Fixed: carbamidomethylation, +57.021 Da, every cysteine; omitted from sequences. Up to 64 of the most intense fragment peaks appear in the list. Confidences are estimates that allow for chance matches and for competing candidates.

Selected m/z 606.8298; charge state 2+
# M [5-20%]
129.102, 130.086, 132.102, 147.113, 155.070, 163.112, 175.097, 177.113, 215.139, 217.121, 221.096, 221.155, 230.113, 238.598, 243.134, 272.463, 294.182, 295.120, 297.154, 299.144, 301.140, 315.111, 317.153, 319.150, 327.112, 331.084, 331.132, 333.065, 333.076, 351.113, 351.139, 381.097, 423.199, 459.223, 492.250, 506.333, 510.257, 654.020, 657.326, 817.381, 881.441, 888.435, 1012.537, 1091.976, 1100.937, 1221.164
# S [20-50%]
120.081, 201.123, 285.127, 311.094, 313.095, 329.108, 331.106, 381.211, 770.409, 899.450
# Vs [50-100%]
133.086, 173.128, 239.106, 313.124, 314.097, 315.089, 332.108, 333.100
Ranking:
#1 SLIELFESFK | near certain
PTMs: none
From protein: Clathrin heavy chain 1 (CLTC, Q00610)
Protein positions: 697-706
Protein's organism: Homo sapiens
Order not fixed by the main ion series: S1-L2
Peak identities:
- a2, 173.128
- b2, 201.123
- y7, 899.450
- F immonium, 120.081
- y3, 381.211
- y6, 770.409
- y4, 510.257
- y5, 657.326
- y2, 294.182
- y1, 147.113
- y8, 1012.537
- y7-H2O, 881.441
- y1-H2O, 129.102
- y1-NH3, 130.086
- y4-H2O, 492.250

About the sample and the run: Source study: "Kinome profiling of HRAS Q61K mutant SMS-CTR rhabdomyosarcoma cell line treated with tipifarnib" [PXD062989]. Source species: Homo sapiens. Recorded for this sample: strain: SMS-CTR; material: rhabdomyosarcoma cell line; genotype: HRAS Q61K mutant; extract: multiplexed kinase inhibitor bead enrichment. The proteins had been digested by trypsin. MS2 spectra: HCD, acquired on Q Exactive HF.